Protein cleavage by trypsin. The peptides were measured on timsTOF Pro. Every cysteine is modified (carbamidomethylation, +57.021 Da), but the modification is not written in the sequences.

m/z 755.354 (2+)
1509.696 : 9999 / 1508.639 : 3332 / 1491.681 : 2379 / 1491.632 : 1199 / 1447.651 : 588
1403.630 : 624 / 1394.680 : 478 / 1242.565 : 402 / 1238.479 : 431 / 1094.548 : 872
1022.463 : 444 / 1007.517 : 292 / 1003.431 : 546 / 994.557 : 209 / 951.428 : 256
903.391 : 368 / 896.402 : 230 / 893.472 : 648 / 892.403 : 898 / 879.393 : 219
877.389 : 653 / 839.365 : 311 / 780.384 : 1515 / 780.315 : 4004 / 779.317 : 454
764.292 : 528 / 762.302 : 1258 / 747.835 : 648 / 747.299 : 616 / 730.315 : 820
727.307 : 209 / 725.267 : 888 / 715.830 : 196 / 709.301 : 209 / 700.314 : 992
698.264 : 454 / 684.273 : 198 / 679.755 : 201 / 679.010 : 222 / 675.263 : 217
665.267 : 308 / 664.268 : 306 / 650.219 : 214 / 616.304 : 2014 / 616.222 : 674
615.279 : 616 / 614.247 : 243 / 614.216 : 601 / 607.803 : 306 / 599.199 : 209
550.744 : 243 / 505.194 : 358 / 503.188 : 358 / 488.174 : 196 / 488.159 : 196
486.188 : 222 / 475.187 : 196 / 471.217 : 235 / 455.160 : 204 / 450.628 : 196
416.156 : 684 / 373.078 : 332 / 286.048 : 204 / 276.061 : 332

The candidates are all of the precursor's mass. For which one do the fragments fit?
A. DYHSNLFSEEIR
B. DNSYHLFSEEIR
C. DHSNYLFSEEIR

Which one? A, DYHSNLFSEEIR.

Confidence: 99%
Assigned peaks: b3 416.156 | b4 503.188 | y10²⁺ 616.304 | b6 730.315 | y6 780.384 | b7 877.389 | y7 893.472 | y8 1007.517 | y9 1094.548 | y11 1394.680 | prec 1509.696